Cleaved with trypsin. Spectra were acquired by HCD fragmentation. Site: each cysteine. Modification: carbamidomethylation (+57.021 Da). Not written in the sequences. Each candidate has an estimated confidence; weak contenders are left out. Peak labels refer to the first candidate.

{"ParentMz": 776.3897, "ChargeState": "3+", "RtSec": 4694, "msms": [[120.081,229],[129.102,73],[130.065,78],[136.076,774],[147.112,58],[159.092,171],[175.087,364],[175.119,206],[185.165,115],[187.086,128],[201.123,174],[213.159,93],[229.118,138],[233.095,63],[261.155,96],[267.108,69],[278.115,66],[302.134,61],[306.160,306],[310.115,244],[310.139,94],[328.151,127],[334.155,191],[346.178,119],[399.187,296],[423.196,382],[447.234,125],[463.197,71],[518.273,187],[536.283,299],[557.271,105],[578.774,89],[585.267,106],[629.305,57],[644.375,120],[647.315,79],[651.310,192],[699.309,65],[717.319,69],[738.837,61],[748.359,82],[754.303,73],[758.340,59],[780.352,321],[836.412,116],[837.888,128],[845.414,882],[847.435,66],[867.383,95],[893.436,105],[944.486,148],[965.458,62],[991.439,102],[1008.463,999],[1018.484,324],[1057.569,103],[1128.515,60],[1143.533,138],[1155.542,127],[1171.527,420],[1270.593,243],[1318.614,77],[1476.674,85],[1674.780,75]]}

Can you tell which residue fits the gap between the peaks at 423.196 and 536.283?
Observed difference: 113.087. Matching residue: leucine or isoleucine (L/I). Residue mass: 113.084.

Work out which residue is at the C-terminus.
Lysine [K].

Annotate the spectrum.
147.112 (y1 +K); 261.155 (y2 +N); 447.234 (y3 +W); 518.273 (y4 +A); 647.315 (y5 +E); 748.359 (y6 +T); 845.414 (y7 +P); 944.486 (y8 +V); 1057.569 (y9 +L); 310.115 (b2 +[Carbamyl]-EH); 423.196 (b3 +L); 536.283 (b4 +I); 651.310 (b5 +D); 780.352 (b6 +E); 893.436 (b7 +L); 1008.463 (b8 +D); 1171.527 (b9 +Y); 1270.593 (b10 +V); 129.102 (y1-H2O); 629.305 (y5-H2O); 1143.533 (a9); 185.165 (int(VL-CO)); 201.123 (int(ID-CO)); 213.159 (int(VL)); 229.118 (int(ID)); 302.134 (int(TEA)); 310.139 (int(PTE-H2O)); 328.151 (int(PTE)); 399.187 (int(PTEA)); 585.267 (int(PTEAW)); 699.309 (int(PTEAWN)); 136.076 (Imm-Y); 159.092 (Imm-W)

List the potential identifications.
[Carbamyl]-EHLIDELDYVLVPTEAWNK (99%)

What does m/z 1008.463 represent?
For m/z 1008.463, the assignment is b8: the first 8 residues (EHLIDELD), charge 1+.

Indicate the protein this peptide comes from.
Ubiquitin carboxyl-terminal hydrolase 4 (USP4, Q13107), residues 85 to 103.

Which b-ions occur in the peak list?
b2, b3, b4, b5, b6, b7, b8, b9 and b10.

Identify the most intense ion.
It is b8 at m/z 1008.463: the first 8 residues (EHLIDELD), charge 1+.